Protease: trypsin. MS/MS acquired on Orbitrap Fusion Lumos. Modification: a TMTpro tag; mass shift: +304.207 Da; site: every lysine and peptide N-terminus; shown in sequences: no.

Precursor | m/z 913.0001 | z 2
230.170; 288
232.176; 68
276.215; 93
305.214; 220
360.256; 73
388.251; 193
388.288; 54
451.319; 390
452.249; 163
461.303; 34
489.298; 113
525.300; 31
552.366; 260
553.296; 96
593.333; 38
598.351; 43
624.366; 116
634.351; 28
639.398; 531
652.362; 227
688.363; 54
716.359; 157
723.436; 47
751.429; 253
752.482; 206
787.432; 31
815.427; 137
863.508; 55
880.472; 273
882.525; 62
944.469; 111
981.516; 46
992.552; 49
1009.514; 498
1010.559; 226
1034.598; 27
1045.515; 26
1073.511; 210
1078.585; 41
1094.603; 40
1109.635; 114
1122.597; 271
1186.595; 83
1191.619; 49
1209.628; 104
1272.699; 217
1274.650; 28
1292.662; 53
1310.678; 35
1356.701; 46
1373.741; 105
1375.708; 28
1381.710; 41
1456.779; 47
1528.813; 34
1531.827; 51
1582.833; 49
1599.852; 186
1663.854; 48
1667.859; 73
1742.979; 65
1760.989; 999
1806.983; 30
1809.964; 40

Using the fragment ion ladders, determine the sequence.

Precursor at m/z 913.0001 and 2+, hence neutral mass 1823.986 Da.

y ladder, read from the C-terminal end, beginning with water plus a proton (19.018):
y1 451.319: +432.301 = K(+304.21)
y2 552.366: +101.047 = T
y3 639.398: +87.032 = S
y4 752.482: +113.084 = L/I
y6 1010.559: +258.077 = possibly E + E
y7 1109.635: +99.076 = V
y8 1272.699: +163.064 = Y
y9 1373.741: +101.042 = T
Subtracting the last y ion from MH+: 451.25 = M(+15.99) with the terminal +304.21

b series (read from the N-terminus; start 1.007, a proton):
b1 452.249: +451.242 = M(+15.99) with the terminal +304.21
b2 553.296: +101.047 = T
b3 716.359: +163.063 = Y
b4 815.427: +99.068 = V
b5 944.469: +129.042 = E
b6 1073.511: +129.042 = E
b7 1186.595: +113.084 = L/I
From the end of the b ladder to the whole peptide (MH+, less water): 620.39 = a gap of unknown composition

The peptide that matches is M[+15.9949]TYVEEISTK, with a calculated mass of 1823.984 Da. The mass differences alone cannot distinguish L from I.

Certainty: confident
Peak labels: 639.40 [y3] | 1009.51 [b6-64] | 451.32 [y1] | 880.47 [b5-64] | 1122.60 [b7-64] | 552.37 [y2] | 751.43 [b4-64] | 652.36 [b3-64] | 1010.56 [y6] | 305.21 [tag ion] | 1272.70 [y8] | 1073.51 [b6] | 752.48 [y4] | 452.25 [b1] | 716.36 [b3] | 815.43 [b4] | 1109.64 [y7] | 489.30 [b2-64] | 944.47 [b5] | 1373.74 [y9] | 1209.63 [b8-64] | 553.30 [b2] | 1186.60 [b7] | 863.51 [y5-18] | 688.36 [a3] | 992.55 [y6-18] | 1310.68 [b9-64] | 787.43 [a4] | 525.30 [a2] | 1045.52 [a6]